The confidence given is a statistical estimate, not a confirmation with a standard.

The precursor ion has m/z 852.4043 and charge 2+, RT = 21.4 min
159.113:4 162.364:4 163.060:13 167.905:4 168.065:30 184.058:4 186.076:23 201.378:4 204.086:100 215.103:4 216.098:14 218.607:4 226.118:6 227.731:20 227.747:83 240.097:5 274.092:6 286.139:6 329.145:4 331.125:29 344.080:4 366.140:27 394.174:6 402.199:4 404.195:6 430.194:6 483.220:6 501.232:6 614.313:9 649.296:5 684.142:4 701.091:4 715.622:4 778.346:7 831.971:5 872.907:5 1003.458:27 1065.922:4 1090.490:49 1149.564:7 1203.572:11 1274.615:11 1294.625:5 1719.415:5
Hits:
1. SQDVAISPQQQQC[Carbamidomethyl]SK (99%)
Mods: carbamidomethylation on C13
Molecular formula: C68H114N22O27S
Calculated monoisotopic mass: 1702.7944 Da
Precursor error: -0.2 ppm
Backbone bonds with an ion: 8 of 14
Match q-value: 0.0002
Fragment annotation:
394.174 y3 +C[Carbamidomethyl]SK
778.346 y6 +QQQ
1003.458 y8 +PQ
1090.490 y9 +S
1203.572 y10 +I
1274.615 y11 +A
216.098 b2 +SQ
331.125 b3 +D
430.194 b4 +V
501.232 b5 +A
614.313 b6 +I
483.220 b5-H2O
402.199 a4
286.139 int. DVA

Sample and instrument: The peptides result from digestion with trypsin. Peptide fragmentation: HCD.